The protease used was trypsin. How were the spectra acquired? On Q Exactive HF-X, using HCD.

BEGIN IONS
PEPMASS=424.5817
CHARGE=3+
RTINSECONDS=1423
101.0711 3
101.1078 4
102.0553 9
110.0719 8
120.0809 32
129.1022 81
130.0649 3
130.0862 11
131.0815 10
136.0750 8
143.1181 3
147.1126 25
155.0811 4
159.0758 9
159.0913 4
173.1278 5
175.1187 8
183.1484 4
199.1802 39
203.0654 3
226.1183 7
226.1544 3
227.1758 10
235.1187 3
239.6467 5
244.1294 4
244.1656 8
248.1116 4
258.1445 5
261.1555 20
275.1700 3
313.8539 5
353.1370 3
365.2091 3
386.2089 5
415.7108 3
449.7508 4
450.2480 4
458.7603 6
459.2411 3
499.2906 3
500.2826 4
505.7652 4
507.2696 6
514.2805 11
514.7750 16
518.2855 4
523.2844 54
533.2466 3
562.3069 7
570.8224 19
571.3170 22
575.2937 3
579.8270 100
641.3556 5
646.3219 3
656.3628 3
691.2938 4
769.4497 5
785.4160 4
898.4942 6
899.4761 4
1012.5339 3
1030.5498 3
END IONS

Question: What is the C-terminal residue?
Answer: Lysine (K)

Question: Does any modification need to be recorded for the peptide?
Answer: Nope.

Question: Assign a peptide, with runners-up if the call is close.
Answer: ILERLEKENK
Assignment confidence: secure, 99%

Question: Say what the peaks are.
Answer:
147.11  y1
261.16  y2
131.08  y2++
458.76  y7++
523.28  y8++
579.83  y9++
227.18  b2
129.10  y1-H2O
130.09  y1-NH3
244.13  y2-NH3
500.28  y4-H2O
450.25  y7-NH3++
514.28  y8-H2O++
514.78  y8-NH3++
570.82  y9-H2O++
571.32  y9-NH3++
199.18  a2
258.14  internal-EK
101.11  imm(K)
102.06  imm(E)